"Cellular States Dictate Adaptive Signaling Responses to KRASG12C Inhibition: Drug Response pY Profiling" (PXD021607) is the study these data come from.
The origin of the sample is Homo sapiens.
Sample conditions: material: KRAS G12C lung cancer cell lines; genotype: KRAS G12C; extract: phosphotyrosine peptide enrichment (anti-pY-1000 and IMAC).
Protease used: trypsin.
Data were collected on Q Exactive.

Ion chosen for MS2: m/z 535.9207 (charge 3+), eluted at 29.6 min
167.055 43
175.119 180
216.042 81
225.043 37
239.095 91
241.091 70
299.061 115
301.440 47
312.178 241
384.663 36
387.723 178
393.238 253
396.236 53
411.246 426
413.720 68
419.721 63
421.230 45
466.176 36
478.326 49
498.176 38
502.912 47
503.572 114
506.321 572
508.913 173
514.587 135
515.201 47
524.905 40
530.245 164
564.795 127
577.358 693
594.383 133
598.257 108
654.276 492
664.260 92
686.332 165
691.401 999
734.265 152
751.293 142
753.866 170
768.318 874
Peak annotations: {"y1": 175.119, "imm Y(ph)": 216.042, "y2": 312.178, "y5^2": 384.663, "b1": 393.238, "y3": 411.246, "a2": 478.326, "b2": 506.321, "p-64^3": 514.587, "y7^2": 515.201, "p-17^3": 530.245, "b3": 577.358, "y4": 654.276, "b4": 691.401, "y5-17": 751.293, "y5": 768.318}
Best candidate: [+229.1629]-YLANM[+15.9949]NY[+79.9663]VHR
Assignment confidence: firm
Modified residues: a TMT 6/10/11-plex tag on the N-terminus, oxidation on M5 and phosphorylation on Y7
Monoisotopic mass: 1604.7374 Da
Precursor mass error: +1.8 ppm
Explained intensity: 71%
Bonds covered: 9 of 9
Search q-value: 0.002
Source protein: Ephrin type-A receptor 2 (EPHA2, P29317)
Protein positions: 729-738
Observed mass: 1604.740 Da
Residues whose order the peaks leave open: none